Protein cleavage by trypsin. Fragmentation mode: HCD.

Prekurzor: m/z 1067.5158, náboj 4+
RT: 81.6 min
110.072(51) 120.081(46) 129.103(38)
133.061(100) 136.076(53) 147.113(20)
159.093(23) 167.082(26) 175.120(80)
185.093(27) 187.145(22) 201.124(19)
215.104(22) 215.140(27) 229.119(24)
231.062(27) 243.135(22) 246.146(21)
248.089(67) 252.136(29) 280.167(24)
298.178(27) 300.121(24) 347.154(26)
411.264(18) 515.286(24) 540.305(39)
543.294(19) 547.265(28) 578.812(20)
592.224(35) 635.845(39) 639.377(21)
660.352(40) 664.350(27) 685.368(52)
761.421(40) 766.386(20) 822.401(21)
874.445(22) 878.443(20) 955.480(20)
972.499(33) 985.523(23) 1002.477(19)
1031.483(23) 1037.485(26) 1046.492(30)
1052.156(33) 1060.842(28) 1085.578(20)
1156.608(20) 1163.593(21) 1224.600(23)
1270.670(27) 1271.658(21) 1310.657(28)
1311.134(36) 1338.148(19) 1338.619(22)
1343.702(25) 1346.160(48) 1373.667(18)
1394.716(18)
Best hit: FRQDLPTGGLANVAATFM[Oxidation]NLHGYEAPSDYEPSLIEVVDN
Assignment confidence: fairly high, 90%
Could also be: none
Molecular formula: C189H284N48O63S
Calculated monoisotopic mass: 4266.0216 Da
Error: +2.9 ppm
Cleavages seen: 12 of 38
Precursor neutral mass: 4266.034 Da
Annotated peaks:
H immonium	110.072
F immonium	120.081
y1	133.061
Y immonium	136.076
int. PS-H2O	167.082
int. PS	185.093
int. SL	201.124
int. VD	215.104
int. IE-CO	215.140
int. DL	229.119
y2-NH3	231.062
int. IE	243.135
y2	248.089
int. PSL-H2O	280.167
int. PSL	298.178
int. PSD	300.121
y3	347.154
int. PSLI	411.264
int. PSLIE	540.305
b10++	543.294
b4	547.265
b11++	578.812
int. PSDYE	592.224
int. PSLIEV	639.377
b5	660.352
b13++	685.368
b9	972.499
y9	985.523
b10	1085.578
b11	1156.608
b12	1270.670
b25++	1346.160